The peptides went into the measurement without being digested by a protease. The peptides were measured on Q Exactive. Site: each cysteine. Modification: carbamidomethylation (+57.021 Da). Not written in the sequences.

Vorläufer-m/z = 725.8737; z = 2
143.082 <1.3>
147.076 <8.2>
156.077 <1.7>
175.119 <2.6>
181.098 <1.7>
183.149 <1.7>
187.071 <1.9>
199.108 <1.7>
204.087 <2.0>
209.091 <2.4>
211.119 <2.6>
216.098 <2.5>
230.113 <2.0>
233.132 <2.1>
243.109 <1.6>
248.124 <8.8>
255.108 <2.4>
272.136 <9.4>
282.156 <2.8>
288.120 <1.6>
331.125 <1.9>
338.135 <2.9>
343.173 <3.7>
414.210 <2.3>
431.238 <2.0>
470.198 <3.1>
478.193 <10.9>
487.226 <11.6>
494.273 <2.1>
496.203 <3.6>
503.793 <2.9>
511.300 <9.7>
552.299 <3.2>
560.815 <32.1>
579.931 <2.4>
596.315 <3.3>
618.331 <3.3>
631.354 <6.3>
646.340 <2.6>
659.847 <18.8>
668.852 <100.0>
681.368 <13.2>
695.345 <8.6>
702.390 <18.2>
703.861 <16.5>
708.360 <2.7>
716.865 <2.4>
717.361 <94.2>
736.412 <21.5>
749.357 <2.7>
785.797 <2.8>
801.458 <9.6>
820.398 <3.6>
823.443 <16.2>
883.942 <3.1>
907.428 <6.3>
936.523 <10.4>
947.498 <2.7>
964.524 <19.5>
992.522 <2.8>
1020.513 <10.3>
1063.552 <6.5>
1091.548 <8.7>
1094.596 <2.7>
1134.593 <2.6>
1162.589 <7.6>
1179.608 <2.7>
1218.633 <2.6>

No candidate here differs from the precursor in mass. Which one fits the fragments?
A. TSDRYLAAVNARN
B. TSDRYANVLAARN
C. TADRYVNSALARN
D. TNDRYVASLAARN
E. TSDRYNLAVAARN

D, sequence TNDRYVASLAARN. b and y ions matched in the spectrum: 3 for A, 6 for B, 7 for C, 17 for D and 5 for E.

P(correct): 99%
Peak identities: int AA at 143.082, b2 at 216.098, y2-NH3 at 272.136, b3 at 331.125, y3-NH3 at 343.173, y4-NH3 at 414.210, y4 at 431.238, b4-NH3 at 470.198, b4 at 487.226, y10-NH3²⁺ at 552.299, y10²⁺ at 560.815, y11²⁺ at 618.331, y6 at 631.354, b12²⁺ at 659.847, y7 at 702.390, precursor-H2O²⁺ at 716.865, precursor-NH3²⁺ at 717.361, b6 at 749.357, y8 at 801.458, b7 at 820.398, b8 at 907.428, y9-NH3 at 947.498, y9 at 964.524, a9 at 992.522, b9 at 1020.513, a10 at 1063.552, b10 at 1091.548, a11 at 1134.593, b11 at 1162.589, y11-NH3 at 1218.633